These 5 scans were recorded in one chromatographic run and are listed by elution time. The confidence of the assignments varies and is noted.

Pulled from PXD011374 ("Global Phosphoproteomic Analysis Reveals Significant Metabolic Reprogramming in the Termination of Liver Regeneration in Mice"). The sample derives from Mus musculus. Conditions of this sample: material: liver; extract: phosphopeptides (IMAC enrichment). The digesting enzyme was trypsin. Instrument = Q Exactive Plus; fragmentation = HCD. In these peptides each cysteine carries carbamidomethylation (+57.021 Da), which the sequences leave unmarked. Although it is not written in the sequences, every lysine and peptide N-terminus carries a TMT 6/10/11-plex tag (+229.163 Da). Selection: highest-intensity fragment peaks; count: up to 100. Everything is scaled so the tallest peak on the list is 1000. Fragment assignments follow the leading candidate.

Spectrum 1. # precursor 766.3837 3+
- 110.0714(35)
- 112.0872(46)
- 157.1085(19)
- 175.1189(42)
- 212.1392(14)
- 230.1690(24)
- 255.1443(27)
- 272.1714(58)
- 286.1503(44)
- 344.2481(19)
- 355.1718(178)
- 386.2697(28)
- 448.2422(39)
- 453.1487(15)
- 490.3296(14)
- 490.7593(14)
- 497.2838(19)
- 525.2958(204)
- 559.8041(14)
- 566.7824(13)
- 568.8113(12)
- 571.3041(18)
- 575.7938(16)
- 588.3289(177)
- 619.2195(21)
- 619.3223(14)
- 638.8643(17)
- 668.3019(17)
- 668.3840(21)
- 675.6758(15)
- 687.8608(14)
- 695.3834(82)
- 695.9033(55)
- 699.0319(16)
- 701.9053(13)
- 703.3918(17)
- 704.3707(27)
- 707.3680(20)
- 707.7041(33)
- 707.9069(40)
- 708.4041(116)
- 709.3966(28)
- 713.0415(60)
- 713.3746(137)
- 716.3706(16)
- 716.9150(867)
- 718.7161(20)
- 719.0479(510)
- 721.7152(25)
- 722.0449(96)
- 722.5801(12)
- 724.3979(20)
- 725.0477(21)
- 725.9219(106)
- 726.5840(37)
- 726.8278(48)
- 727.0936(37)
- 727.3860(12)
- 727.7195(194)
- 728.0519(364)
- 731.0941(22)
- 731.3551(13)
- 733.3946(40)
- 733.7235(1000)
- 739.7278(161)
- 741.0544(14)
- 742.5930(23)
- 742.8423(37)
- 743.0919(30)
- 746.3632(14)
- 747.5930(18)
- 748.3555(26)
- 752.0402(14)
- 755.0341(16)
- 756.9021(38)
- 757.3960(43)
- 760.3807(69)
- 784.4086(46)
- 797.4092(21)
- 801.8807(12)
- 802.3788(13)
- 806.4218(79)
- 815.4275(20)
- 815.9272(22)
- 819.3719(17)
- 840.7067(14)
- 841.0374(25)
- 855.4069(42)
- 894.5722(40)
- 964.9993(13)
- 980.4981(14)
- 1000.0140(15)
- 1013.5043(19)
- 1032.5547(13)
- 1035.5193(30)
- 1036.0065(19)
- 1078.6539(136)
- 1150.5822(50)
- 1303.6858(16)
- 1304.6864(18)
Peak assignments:
110.0714,immonium H
112.0872,immonium R-NH3
157.1085,y1-H2O
175.1189,y1
230.1690,whole tag
255.1443,y2-NH3
272.1714,y2
386.2697,b1
497.2838,y4
525.2958,y9++
559.8041,y10-H2O++
568.8113,y10++
571.3041,b3-NH3
575.7938,b9-H3PO4++
588.3289,b3
687.8608,y12++
695.3834,y6
724.3979,b5-H2O
733.7235,precursor-H3PO4+++
760.3807,precursor-H2O+++
801.8807,b12++
802.3788,b12++ iso1
806.4218,y15-H3PO4++
855.4069,y15++
1032.5547,y9-NH3
1150.5822,b9-H3PO4
Best match: RSN[Deamidated]GPT[Phospho]HTSPTRPTPQPR
Match confidence: 90%
Could also be: none close
Residues whose order the peaks leave open: S2-N3, G4-T6, H7-T8, P10-R12, P13-T14, P15-Q16

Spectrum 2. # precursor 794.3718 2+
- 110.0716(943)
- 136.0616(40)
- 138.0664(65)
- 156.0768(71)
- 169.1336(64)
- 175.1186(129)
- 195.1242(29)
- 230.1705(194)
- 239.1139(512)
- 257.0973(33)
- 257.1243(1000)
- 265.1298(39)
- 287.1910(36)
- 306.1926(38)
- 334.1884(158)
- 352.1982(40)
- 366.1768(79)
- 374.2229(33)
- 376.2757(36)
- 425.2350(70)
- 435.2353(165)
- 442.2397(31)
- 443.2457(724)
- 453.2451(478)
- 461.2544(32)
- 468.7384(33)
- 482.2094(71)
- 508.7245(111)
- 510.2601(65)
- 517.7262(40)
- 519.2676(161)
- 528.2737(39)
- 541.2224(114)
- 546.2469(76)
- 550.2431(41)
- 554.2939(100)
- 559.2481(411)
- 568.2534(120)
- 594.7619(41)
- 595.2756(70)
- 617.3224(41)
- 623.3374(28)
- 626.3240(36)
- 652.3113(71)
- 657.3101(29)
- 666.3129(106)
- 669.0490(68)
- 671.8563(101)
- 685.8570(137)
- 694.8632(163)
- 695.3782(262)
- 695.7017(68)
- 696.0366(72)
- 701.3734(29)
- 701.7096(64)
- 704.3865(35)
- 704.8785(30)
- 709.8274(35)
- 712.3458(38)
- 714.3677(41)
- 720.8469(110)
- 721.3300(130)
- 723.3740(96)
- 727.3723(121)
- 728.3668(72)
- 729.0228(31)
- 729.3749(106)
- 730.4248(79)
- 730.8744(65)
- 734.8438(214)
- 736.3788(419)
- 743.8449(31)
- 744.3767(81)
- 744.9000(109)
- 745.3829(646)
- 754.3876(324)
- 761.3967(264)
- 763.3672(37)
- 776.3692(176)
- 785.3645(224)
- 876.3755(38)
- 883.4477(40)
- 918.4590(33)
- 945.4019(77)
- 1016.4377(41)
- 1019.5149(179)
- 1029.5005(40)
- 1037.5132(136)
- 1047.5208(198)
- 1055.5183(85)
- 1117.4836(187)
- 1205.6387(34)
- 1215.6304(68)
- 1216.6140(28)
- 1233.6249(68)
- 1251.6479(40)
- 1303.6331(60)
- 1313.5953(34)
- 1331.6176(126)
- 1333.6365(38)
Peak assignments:
110.0716,immonium H
230.1705,whole tag
239.1139,y2-H2O
257.1243,y2
287.1910,b1
334.1884,int PVH
374.2229,b2
435.2353,y4-H2O
443.2457,b3-H3PO4
453.2451,y4
468.7384,b8-H3PO4++
482.2094,b7++
508.7245,b8-H2O++
517.7262,b8++
519.2676,b9-H3PO4++
541.2224,b3
554.2939,y5
559.2481,b9-H2O++
568.2534,b9++
617.3224,b11-H3PO4++
657.3101,b11-H2O++
666.3129,b11++
685.8570,b12-H3PO4++
734.8438,b12++
745.3829,precursor-H3PO4++
785.3645,precursor-H2O++
876.3755,b6
945.4019,b7-H2O
1016.4377,b8-H2O
1029.5005,y10-H2O
1037.5132,b9-H3PO4
1047.5208,y10
1117.4836,b9-H2O
1331.6176,b11
Best match: GSS[Phospho]PTHSATPVHT
Match confidence: 99%
Could also be: none close
Cleavage: one end was not made by the enzyme | Residues whose order the peaks leave open: P4-H6, P10-V11

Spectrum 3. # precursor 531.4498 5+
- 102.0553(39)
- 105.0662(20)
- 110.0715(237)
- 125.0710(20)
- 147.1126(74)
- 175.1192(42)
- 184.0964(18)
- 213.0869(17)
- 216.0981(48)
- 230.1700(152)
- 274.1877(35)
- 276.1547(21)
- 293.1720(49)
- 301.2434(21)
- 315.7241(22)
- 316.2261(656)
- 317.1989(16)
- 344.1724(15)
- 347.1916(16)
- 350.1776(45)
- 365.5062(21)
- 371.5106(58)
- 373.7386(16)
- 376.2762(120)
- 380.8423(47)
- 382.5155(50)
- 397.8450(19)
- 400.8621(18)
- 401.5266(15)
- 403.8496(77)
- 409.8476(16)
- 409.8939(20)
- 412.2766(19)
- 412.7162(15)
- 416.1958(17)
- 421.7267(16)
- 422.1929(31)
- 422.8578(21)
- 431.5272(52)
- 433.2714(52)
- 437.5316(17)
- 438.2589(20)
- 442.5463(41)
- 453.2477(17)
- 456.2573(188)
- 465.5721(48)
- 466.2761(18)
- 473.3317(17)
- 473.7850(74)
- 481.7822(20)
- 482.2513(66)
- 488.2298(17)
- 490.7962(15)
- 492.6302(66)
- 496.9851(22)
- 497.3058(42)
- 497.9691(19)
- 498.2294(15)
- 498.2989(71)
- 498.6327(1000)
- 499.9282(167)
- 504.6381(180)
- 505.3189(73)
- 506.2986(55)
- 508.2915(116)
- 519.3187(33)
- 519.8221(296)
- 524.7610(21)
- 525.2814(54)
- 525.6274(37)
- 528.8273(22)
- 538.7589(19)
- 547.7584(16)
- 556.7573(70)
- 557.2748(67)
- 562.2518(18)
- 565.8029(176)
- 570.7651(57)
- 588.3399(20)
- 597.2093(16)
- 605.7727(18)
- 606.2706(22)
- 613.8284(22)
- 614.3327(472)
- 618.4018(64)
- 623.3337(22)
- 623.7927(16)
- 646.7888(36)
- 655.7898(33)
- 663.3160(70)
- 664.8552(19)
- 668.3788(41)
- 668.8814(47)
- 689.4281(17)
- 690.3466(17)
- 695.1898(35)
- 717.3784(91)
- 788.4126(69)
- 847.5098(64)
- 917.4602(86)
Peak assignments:
102.0553,immonium E
110.0715,immonium H
230.1700,whole tag
301.2434,a1
316.2261,y3++
373.7386,y4++
376.2762,y1
412.2766,b2-CH4SO
412.7162,b5-H2O++
421.7267,b5++
438.2589,y5++
442.5463,y9+++
473.7850,y6++
508.2915,y7-H3PO4++
557.2748,y7++
565.8029,y8-H3PO4++
606.2706,y8-NH3++
614.3327,y9-H3PO4++
655.7898,b9-NH3++
663.3160,y9++
664.8552,y10-H3PO4++
695.1898,int PDS[Phospho]AED
Best match: VM[Oxidation]HTQCHSTPDS[Phospho]AEDVRK with an M+1 precursor
Match confidence: 60%
Could also be: VM[Oxidation]HTQ[Deamidated]CHSTPDS[Phospho]AEDVRK (15%)

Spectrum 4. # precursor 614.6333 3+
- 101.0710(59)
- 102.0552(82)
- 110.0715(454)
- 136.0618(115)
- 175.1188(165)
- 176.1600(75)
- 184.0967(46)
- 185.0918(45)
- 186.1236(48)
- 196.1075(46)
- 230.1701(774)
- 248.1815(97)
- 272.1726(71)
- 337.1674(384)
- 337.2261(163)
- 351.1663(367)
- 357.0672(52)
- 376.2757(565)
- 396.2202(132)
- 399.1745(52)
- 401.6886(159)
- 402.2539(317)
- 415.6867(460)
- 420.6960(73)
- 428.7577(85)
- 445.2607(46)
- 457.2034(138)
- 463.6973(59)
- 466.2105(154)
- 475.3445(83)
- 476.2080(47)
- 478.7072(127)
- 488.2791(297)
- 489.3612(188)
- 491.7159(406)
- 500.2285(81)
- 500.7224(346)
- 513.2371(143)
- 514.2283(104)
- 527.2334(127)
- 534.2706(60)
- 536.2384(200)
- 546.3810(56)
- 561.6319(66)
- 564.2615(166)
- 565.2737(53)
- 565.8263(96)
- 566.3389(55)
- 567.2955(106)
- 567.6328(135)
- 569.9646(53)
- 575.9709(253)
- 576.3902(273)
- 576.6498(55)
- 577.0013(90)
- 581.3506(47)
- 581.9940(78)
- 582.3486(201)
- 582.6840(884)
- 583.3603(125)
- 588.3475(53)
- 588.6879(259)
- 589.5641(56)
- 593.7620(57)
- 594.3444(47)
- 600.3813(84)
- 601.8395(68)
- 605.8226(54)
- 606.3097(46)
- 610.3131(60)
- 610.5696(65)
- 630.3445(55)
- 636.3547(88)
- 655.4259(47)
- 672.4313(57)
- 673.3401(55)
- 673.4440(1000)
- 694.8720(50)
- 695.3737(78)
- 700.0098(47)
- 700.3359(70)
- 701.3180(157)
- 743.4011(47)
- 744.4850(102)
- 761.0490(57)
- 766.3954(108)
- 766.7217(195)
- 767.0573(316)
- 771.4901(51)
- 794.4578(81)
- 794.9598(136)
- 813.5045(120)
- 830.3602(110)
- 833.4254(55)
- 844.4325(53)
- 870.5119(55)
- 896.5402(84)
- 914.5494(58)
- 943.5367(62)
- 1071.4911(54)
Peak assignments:
110.0715,immonium H
230.1701,whole tag
337.2261,y4++
351.1663,b4++
376.2757,y1
415.6867,b5++
457.2034,b6-H3PO4++
489.3612,y2
500.7224,b7-H3PO4++
536.2384,b8-H3PO4++
564.2615,b3
576.3902,y3
655.4259,y4-H2O
673.4440,y4
701.3180,b4
744.4850,y5
813.5045,y6-H2O
830.3602,b5
914.5494,y7-H3PO4
Best match: SCSHQ[Deamidated]T[Phospho]SAPSLK
Match confidence: 90%
Could also be: none close
Residues whose order the peaks leave open: S1-S3, T6-S7

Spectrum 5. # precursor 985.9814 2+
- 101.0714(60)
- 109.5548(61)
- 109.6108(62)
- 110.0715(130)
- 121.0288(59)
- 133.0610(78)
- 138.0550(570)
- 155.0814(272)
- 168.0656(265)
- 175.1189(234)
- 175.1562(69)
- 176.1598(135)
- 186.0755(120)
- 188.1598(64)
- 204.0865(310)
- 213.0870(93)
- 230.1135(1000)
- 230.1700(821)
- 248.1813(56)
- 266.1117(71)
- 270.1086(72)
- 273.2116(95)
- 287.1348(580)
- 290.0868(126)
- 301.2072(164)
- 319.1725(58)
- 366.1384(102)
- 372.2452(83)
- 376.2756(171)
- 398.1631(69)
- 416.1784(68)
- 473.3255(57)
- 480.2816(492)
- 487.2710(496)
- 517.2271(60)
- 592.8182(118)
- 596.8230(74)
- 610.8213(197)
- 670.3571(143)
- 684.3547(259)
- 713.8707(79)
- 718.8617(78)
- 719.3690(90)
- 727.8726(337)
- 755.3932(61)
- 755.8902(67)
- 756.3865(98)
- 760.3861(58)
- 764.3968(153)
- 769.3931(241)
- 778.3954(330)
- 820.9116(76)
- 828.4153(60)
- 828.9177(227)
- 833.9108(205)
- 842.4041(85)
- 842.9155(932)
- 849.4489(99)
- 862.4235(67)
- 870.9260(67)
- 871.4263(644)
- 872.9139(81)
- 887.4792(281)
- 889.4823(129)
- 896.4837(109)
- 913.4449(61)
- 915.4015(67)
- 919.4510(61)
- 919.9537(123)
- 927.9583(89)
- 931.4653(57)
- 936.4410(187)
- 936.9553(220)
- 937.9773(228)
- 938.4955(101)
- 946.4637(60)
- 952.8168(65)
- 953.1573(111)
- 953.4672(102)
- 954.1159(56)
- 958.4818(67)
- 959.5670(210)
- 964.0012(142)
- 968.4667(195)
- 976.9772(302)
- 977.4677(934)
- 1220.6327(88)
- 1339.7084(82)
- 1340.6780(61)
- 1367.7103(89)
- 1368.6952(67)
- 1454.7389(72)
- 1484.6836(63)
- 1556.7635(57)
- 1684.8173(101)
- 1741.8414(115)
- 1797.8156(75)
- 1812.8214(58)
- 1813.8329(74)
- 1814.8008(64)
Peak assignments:
133.0610,y1
155.0814,int GP
213.0870,y2-NH3
230.1135,y2
230.1700,whole tag
270.1086,y3-NH3
273.2116,a1
287.1348,y3
301.2072,b1
372.2452,b2
398.1631,y4-H2O
416.1784,y4
487.2710,b3
517.2271,y5
610.8213,b7++
684.3547,b8++
718.8617,b9-H2O++
719.3690,b9-H2O++ iso1
727.8726,b9++
769.3931,b10-H2O++
778.3954,b10++
833.9108,b11-H2O++
842.9155,b11++
862.4235,b12-H2O++
871.4263,b12++
919.9537,b13++
976.9772,precursor-H2O++
977.4677,precursor-NH3++
1220.6327,b7
1339.7084,a8
1367.7103,b8
1454.7389,b9
1484.6836,y11
1684.8173,b11
1741.8414,b12
Best match: AADKDTCFSTEGPN
Match confidence: 99%
Could also be: none close
Cleavage: one end was not made by the enzyme | Residues whose order the peaks leave open: K4-C7